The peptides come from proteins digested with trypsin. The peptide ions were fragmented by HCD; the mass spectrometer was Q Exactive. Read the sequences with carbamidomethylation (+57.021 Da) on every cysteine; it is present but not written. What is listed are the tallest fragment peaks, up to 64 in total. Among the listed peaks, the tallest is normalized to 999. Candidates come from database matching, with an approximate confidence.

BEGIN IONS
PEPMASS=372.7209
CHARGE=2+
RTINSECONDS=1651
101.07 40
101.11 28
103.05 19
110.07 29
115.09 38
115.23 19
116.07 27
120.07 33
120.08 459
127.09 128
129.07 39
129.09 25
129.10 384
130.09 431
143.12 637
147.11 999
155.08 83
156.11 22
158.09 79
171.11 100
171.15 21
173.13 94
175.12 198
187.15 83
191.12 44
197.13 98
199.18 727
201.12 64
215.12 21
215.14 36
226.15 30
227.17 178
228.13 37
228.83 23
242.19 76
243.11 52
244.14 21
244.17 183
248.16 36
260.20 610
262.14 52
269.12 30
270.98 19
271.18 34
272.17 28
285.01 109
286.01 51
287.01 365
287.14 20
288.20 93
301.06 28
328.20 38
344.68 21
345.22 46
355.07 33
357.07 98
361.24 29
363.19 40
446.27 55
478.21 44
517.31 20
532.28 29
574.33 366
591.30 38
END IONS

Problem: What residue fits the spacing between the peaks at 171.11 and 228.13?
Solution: The spacing comes out at 57.02. That corresponds to glycine (G), residue mass 57.02.

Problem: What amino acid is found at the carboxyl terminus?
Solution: Arginine (R).

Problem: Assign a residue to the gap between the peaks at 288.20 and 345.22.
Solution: That is a gap of 57.02, so it matches glycine (G) (residue mass 57.02).

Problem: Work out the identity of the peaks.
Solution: y1 +R (175.12), y2 +L (288.20), y3 +G (345.22), y4 +T (446.27), y5 +A (517.31), y6 +G (574.33), b2 +GI (171.11), b3 +G (228.13), y1-NH3 (158.09), y2-NH3 (271.18), y3-NH3 (328.20), a2 (143.12), internal-GATG (287.14)

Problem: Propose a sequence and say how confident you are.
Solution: GIGATGLR
Probability: 0.99
Close rivals: -